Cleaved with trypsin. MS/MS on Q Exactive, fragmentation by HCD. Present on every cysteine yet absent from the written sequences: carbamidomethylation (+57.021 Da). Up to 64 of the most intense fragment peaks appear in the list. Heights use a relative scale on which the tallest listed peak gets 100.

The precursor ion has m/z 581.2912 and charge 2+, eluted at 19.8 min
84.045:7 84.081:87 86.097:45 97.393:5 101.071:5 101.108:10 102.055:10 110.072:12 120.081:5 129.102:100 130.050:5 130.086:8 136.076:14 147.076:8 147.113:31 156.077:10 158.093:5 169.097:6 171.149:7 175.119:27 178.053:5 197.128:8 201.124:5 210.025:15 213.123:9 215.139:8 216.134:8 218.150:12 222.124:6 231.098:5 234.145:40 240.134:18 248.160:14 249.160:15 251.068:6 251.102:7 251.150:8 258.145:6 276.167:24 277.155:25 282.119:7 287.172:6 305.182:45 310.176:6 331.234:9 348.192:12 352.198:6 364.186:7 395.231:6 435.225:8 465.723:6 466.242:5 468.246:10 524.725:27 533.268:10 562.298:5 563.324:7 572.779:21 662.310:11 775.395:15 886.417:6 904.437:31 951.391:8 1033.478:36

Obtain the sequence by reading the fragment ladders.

The precursor has m/z 581.2912 and charge 2+, which gives a neutral mass of 1160.568 Da.

The y series goes from the C-terminus, and its starting value is water plus a proton (19.018):
y1 175.119: +156.101 = R
y2 276.167: +101.048 = T
y4 533.268: +257.101 = a gap, perhaps A + W, or C(+57.02) + P, or E + Q
y5 662.310: +129.042 = E
y6 775.395: +113.085 = L/I
y7 904.437: +129.042 = E
y8 1033.478: +129.041 = E
Step from the last y ion to MH+: 128.10 = K

Stepping through the b ions from the N-terminus, beginning from a proton (1.007):
b2 258.145: +257.138 = a gap, perhaps E + K, or R + T
b ion 886.417: +628.272 = an open gap
Spacing between the final b ion and MH+ minus water: 257.15 = a gap, perhaps E + K, or R + T

Result: KEELE<gap 257.101>TR, incomplete where a mass is shown. I and L are not distinguished.

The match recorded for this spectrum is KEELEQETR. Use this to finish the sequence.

- QE: calculated 257.101, observed 257.101
Total: 1160.567 Da calculated, 1160.568 Da from the precursor.

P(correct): 99%
Fragment ions: imm E-H2O at 84.045; imm K-NH3 at 84.081; imm L/I at 86.097; imm Q at 101.071; a1 at 101.108; imm E at 102.055; y1-NH3 at 158.093; y1 at 175.119; b2-H2O at 240.134; b2 at 258.145; y2 at 276.167; y4 at 533.268; precursor-NH3 2+ at 572.779; y5 at 662.310; y6 at 775.395; b7 at 886.417; y7 at 904.437; y8 at 1033.478